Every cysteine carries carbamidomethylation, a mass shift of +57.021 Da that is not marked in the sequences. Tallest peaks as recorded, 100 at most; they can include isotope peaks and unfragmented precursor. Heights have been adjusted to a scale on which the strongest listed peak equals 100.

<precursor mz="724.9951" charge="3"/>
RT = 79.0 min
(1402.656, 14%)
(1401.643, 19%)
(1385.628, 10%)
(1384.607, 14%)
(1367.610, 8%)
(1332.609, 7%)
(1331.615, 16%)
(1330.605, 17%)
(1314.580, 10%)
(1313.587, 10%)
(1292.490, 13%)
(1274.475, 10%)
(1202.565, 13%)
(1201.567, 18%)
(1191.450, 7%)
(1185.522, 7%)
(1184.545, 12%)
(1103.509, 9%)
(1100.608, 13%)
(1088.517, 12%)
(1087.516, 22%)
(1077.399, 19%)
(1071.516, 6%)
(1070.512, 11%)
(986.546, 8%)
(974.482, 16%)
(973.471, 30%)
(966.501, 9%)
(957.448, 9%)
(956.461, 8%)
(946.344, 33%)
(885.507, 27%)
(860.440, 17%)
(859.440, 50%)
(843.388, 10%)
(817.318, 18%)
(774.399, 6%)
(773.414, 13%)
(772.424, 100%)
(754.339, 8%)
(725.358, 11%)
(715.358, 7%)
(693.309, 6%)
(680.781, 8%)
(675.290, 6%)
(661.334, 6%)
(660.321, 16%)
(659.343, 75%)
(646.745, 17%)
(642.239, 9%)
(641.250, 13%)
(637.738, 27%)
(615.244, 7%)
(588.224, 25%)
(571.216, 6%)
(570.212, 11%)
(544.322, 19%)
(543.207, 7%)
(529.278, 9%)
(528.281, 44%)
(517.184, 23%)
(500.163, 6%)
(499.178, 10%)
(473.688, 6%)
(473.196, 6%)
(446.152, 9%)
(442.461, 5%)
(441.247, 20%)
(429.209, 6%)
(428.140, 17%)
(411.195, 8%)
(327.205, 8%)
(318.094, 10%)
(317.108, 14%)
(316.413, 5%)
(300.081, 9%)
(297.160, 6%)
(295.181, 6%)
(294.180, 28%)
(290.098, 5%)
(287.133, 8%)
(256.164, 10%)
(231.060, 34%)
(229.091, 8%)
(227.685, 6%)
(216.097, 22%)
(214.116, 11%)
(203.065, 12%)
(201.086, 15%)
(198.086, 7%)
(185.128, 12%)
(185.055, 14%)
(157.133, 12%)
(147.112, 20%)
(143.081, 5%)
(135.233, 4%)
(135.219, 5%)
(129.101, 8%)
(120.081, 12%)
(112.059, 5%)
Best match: DDSQAAAIAENNNSIMSFFK - 99%
Elemental formula: C92H141N25O34S; Calculated monoisotopic mass: 2171.9793 Da; Mass error: -7.3 ppm; Explained intensity: 56%; Cleavages seen: 15 of 19; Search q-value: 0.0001; Protein: Breast carcinoma-amplified sequence 1 (BCAS1, O75363); Residues: 273-292; Observed mass: 2171.963 Da
Fragment annotation: F immonium = 120.081 | y1-H2O = 129.101 | int AA = 143.081 | y1 = 147.112 | int AI-CO = 157.133 | int AI = 185.128 | int SQ-H2O = 198.086 | int AE = 201.086 | a2 = 203.065 | int AAA = 214.116 | int SQ = 216.097 | int NN = 229.091 | b2 = 231.060 | int AAI = 256.164 | int SQA = 287.133 | a3 = 290.098 | y2 = 294.180 | y2 13C = 295.181 | b3-H2O = 300.081 | b3 = 318.094 | b4-H2O = 428.140 | int NNSI = 429.209 | y3 = 441.247 | b4 = 446.152 | b5-H2O = 499.178 | b5-NH3 = 500.163 | b5 = 517.184 | y4 = 528.281 | b6-H2O = 570.212 | b6-H2O 13C = 571.216 | b6 = 588.224 | b7-H2O = 641.250 | b7-NH3 = 642.239 | b8-H2O = 754.339 | b9 = 843.388 | y7 = 859.440 | y7 13C = 860.440 | y8-NH3 = 956.461 | y8 = 973.471 | y8 13C = 974.482 | y9-NH3 = 1070.512 | y9-NH3 13C = 1071.516 | y9 = 1087.516 | y9 13C = 1088.517 | y10-NH3 = 1184.545 | y10 = 1201.567 | y10 13C = 1202.565 | y11-NH3 = 1313.587 | y11-NH3 13C = 1314.580 | y11 = 1330.605 | y11 13C = 1331.615 | y11 13C2 = 1332.609 | y12-NH3 = 1384.607 | y12 = 1401.643 | y12 13C = 1402.656

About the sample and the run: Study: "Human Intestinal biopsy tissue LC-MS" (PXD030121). This sample is of Homo sapiens origin. Sample details: material: colon biopsy tissue; clinical group: severe ulcerative colitis; treatment: none (no infliximab history). Proteins were subjected to digestion with trypsin. Acquisition: HCD on Orbitrap Exploris 480.